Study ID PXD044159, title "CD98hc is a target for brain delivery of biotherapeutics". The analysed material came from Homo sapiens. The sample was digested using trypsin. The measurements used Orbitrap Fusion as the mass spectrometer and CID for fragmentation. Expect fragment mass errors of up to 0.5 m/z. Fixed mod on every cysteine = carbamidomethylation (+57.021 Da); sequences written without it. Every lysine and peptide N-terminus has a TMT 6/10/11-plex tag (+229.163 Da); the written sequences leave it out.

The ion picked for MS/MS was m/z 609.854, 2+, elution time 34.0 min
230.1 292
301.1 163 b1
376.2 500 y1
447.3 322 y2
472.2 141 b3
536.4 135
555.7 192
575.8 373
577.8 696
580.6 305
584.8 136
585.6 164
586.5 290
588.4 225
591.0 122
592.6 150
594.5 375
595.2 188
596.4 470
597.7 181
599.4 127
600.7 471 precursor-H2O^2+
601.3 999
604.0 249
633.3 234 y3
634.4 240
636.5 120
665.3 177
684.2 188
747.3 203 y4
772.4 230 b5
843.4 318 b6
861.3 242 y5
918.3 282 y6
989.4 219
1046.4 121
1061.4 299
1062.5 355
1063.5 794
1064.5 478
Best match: AGNNWAK
Estimated probability: 99%
Modifications: only the fixed ones
Formula: C49[13C]8H89N13[15N]2O14
Backbone bonds with an ion: 6 of 6
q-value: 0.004
Measured neutral mass: 1217.693 Da